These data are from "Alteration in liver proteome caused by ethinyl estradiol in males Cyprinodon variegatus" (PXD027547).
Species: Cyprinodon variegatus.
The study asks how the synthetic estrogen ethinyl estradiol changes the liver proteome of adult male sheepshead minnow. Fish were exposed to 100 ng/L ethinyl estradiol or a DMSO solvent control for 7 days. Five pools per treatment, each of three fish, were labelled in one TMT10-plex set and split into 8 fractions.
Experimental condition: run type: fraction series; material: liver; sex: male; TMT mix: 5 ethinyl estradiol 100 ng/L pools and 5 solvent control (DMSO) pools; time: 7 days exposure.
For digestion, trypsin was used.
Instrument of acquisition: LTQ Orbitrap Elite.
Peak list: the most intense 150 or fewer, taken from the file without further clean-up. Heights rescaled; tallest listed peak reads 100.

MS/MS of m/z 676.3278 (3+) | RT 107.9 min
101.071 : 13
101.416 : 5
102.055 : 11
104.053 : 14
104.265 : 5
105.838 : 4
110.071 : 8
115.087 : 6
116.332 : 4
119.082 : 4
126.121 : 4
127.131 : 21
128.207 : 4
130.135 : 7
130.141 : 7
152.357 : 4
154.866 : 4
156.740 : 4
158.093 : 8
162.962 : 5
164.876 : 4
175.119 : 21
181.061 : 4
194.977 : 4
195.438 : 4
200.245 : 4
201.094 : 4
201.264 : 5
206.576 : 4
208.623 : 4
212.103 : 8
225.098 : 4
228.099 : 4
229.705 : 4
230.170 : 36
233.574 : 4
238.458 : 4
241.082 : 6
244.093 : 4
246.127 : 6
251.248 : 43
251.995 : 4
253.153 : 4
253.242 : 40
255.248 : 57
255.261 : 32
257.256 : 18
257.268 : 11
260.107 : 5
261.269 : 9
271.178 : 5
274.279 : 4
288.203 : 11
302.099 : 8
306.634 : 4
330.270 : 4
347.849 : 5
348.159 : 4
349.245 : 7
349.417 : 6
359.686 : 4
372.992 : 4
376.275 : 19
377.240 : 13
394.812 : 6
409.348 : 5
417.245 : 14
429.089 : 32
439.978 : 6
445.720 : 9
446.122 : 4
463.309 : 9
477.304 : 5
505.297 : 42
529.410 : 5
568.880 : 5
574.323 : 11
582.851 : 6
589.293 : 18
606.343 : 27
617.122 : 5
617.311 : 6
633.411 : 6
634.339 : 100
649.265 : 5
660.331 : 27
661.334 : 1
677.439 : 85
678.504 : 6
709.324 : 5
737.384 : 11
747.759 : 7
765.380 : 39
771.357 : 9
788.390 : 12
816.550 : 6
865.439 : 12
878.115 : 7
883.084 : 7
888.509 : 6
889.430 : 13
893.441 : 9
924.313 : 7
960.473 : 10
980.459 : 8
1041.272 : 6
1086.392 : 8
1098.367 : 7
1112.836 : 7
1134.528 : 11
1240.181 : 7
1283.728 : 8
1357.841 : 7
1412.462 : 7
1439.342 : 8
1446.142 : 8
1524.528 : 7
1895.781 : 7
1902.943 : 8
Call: [+229.1629]-FQEMQSSATQAGDELR, probability 99%
Modified residues: a TMT 6/10/11-plex tag on the N-terminus; Formula: C81[13C]4H136N23[15N]O31S; Calculated mass: 2025.9629 Da; Precursor error: -0.6 ppm; Explained intensity: 42%; Residues the ladder does not order: G12-D13
Identified fragments:
immonium Q: 101.071
immonium E: 102.055
immonium M: 104.053
reporter: 126.121
reporter: 127.131
reporter: 130.135
reporter: 130.141
y1-NH3: 158.093
y1: 175.119
tag ion: 230.170
int. AGD: 244.093
y2-NH3: 271.178
y2: 288.203
int. GDE: 302.099
a1: 349.245
b1: 377.240
y3: 417.245
a2: 477.304
b2: 505.297
y5: 589.293
a3: 606.343
b3-NH3: 617.311
b3: 634.339
y6: 660.331
y6 13C: 661.334
a4: 737.384
b4: 765.380
y7-NH3: 771.357
y7: 788.390
a5: 865.439
y8: 889.430
b5: 893.441
y9: 960.473
y11: 1134.528